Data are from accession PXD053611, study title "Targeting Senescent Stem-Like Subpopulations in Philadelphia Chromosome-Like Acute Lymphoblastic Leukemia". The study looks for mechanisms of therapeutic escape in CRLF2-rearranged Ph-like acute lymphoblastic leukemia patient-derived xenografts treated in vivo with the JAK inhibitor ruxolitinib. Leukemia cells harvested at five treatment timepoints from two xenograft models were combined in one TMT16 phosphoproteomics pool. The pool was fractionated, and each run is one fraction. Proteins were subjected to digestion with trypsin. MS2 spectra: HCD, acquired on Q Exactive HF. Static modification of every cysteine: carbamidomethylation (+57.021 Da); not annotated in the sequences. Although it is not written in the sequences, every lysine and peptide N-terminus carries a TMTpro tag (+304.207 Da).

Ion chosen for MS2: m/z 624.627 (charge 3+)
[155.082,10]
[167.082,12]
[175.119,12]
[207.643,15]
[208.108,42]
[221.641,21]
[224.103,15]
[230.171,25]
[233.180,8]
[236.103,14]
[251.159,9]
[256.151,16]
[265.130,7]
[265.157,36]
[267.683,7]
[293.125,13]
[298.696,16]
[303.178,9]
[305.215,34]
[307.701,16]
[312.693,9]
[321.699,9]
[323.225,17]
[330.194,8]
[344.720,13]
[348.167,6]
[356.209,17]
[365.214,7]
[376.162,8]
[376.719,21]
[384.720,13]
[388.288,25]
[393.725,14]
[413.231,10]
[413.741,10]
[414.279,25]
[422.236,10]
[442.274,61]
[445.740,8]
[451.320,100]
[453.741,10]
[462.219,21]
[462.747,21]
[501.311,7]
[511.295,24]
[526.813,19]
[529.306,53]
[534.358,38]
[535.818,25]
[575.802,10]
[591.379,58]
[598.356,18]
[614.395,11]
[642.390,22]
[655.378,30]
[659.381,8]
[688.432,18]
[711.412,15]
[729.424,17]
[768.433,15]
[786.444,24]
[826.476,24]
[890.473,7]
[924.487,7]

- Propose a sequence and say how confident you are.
  HSLSGS[Phospho]S[Phospho]PGM[Oxidation]K
How sure: confident, 98%

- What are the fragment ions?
  451.320 → y1
442.274 → b1
591.379 → y3-64
529.306 → b2
534.358 → y2-64
265.157 → b2^2+
305.215 → cleaved tag
655.378 → y3
414.279 → a1
786.444 → b5
511.295 → b2-18
642.390 → b3
221.641 → b1^2+
376.719 → y4^2+
598.356 → y2
688.432 → y4-64
729.424 → b4
356.209 → b4-18^2+
256.151 → b2-18^2+
711.412 → b4-18
768.433 → b5-18
393.725 → b5^2+
344.720 → y4-64^2+
384.720 → b5-18^2+
614.395 → a3
155.082 → internal PG
312.693 → b3-18^2+
321.699 → b3^2+
365.214 → b4^2+
501.311 → a2